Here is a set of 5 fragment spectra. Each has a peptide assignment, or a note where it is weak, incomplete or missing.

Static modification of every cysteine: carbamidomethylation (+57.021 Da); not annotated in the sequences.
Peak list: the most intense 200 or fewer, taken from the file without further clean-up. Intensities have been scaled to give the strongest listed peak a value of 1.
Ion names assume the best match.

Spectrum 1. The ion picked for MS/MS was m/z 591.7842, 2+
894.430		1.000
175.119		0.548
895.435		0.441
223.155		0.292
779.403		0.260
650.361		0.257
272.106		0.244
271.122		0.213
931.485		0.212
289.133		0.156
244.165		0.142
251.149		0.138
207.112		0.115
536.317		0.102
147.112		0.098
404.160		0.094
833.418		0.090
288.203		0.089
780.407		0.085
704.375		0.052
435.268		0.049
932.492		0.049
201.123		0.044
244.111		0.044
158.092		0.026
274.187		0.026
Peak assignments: 158.092 is y1-NH3, 175.119 is y1, 271.122 is b2-H2O, 272.106 is b2-NH3, 288.203 is y2, 289.133 is b2, 404.160 is b3, 435.268 is y3, 536.317 is y4, 650.361 is y5, 779.403 is y6, 780.407 is y6+i, 894.430 is y7, 895.435 is y7+i
Best hit: CKN[Deamidated]Q[Deamidated]NTFLR, 95%; alternatively CKN[Deamidated]QN[Deamidated]TFLR, 5%
Too few site-determining ions to place the modification firmly.
Error: +3.3 ppm; Matched intensity: 73%; Residues the ladder does not order: C1-K2

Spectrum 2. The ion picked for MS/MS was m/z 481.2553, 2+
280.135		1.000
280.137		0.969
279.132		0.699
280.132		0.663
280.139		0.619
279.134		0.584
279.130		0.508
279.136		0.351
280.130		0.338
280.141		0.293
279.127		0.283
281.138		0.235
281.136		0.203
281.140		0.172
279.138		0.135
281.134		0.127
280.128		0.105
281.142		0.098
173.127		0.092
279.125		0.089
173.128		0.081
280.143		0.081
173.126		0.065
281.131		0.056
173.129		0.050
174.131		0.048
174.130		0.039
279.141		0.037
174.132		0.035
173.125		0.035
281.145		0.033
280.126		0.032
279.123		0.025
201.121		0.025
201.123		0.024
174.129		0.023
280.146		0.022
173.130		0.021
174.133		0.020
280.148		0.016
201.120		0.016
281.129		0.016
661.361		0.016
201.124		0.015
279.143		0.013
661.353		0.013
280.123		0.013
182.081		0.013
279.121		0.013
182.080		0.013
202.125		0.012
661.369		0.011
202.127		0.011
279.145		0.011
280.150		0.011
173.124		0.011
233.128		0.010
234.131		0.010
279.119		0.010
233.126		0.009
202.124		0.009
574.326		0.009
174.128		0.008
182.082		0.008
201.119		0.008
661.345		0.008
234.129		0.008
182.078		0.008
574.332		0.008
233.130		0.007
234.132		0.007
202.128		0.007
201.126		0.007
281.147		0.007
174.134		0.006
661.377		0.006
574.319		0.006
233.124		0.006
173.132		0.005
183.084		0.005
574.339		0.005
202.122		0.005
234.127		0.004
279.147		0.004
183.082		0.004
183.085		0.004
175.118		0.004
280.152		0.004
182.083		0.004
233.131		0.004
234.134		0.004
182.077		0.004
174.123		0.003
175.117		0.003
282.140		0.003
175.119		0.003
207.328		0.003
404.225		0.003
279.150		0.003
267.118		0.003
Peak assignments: no assignments
Best hit: unidentified

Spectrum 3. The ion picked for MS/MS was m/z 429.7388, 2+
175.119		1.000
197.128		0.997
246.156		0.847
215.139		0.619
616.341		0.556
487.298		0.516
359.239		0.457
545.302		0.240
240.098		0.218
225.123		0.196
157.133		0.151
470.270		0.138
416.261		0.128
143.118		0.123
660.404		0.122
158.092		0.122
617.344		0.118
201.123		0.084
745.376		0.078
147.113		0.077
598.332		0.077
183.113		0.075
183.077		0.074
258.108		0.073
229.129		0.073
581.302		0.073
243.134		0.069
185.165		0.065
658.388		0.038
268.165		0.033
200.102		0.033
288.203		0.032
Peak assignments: 158.092 is y1-NH3, 175.119 is y1, 215.139 is a2, 225.123 is b2-H2O, 243.134 is b2, 416.261 is y3, 470.270 is y4-NH3, 487.298 is y4, 598.332 is y5-H2O, 616.341 is y5, 617.344 is y5+i, 745.376 is y6
Best hit: LEEALQR, 80%; alternatively LEAELQR, 10%; alternatively ELEQAIR, 10%
The fragments do not clearly separate these candidates.

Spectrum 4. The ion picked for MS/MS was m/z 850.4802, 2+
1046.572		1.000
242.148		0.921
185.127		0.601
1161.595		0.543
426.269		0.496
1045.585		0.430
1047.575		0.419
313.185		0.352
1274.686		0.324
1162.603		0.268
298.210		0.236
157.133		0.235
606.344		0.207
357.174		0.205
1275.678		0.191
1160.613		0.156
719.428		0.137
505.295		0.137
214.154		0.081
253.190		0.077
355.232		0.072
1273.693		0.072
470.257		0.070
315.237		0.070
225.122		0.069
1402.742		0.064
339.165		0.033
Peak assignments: 214.154 is a2, 225.122 is b2-NH3, 242.148 is b2, 298.210 is int. LAL, 313.185 is int. QLA, 355.232 is b3, 426.269 is b4, 1161.595 is y9, 1162.603 is y9+i, 1274.686 is y10, 1275.678 is y10+i
Best hit: IQLALQ[Deamidated]HVLQ[Deamidated]KNHR, 40%; alternatively IQLALQ[Deamidated]HVLQKN[Deamidated]HR, 10%; alternatively IQLALQ[Deamidated]HVLQKNHR with an M+1 precursor, 5%; alternatively IQLALQHVLQ[Deamidated]KN[Deamidated]HR, 5%

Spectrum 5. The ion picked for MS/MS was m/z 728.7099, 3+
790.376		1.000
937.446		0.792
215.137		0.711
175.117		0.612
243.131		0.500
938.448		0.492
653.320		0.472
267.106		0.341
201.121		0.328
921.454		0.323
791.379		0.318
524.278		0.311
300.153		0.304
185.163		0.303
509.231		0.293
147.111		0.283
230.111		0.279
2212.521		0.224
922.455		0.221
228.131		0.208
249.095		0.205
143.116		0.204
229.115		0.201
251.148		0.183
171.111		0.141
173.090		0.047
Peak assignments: 143.116 is int. GI-CO, 171.111 is int. GI, 175.117 is y1, 215.137 is a2, 228.131 is int. NI, 243.131 is b2, 249.095 is int. EH-H2O, 251.148 is int. HL, 267.106 is int. EH, 300.153 is int. LEG, 509.231 is b4, 524.278 is y4, 653.320 is y5, 790.376 is y6, 791.379 is y6+i, 921.454 is b8, 922.455 is b8+i, 937.446 is y7, 938.448 is y7+i
Best hit: LEEHLEGIVNIFHQ[Deamidated]YSVR, 90%
Error: +3.1 ppm; Matched intensity: 82%; Residues the ladder does not order: L1-E2, E3-H4, L5-I8, V9-I11, Y15-V17

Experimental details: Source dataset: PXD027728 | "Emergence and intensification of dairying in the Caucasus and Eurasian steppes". The sample was prepared from Homo sapiens. The study examines ancient dental calculus proteomes from 45 individuals spanning the Neolithic to Greco-Roman periods in the Pontic-Caspian steppe and neighbouring regions. The aim is to trace the emergence and intensification of dairying among early steppe pastoralists, with extraction blanks processed alongside the samples. Digestion protease: trypsin. Mass spectrometer: Q Exactive.